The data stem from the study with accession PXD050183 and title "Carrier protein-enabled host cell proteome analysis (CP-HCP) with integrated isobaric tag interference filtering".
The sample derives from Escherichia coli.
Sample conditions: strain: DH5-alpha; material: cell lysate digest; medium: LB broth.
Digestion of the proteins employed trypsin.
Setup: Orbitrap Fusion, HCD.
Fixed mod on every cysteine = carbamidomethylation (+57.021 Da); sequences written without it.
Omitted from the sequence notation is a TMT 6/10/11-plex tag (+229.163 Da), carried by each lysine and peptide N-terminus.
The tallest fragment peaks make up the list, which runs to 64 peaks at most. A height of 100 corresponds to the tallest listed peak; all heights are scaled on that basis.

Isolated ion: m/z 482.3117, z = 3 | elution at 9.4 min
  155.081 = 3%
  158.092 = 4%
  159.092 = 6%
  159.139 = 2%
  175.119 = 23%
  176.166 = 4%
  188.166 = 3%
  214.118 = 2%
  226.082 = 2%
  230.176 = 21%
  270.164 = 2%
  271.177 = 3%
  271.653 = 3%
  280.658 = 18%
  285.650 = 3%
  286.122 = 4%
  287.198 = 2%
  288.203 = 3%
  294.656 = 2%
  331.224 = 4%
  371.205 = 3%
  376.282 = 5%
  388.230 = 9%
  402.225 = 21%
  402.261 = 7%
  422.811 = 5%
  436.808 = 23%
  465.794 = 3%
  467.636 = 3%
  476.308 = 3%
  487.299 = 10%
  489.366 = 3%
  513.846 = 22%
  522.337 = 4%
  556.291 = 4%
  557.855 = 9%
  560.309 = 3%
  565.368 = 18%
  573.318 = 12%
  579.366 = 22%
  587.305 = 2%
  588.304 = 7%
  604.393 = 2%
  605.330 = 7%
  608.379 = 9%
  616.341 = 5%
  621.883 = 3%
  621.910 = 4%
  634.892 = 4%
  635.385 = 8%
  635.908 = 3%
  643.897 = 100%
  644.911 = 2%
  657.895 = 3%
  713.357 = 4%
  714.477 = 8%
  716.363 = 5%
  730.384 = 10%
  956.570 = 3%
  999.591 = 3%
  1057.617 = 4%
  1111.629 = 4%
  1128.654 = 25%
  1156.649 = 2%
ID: TAIKPGMIR (99%)
Modified residues: only the fixed ones; Elemental formula: C59[13C]8H119N15[15N]2O15S; Calculated monoisotopic mass: 1443.9001 Da; Intensity explained: 33%; Bond coverage: 7 of 8; Peptide ends: one end was not made by the enzyme
Assigned peaks:
158.09 → y1-NH3
175.12 → y1
271.18 → y2-NH3
286.12 → PGM internal
288.20 → y2
331.22 → b1
402.23 → y3-NH3
402.26 → b2
436.81 → b4^2
465.79 → y6^2
476.31 → precursor-H2O^3
513.85 → b6^2
522.34 → y7^2
556.29 → y5-NH3
557.86 → y8^2
573.32 → y5
579.37 → b7^2
635.91 → b8^2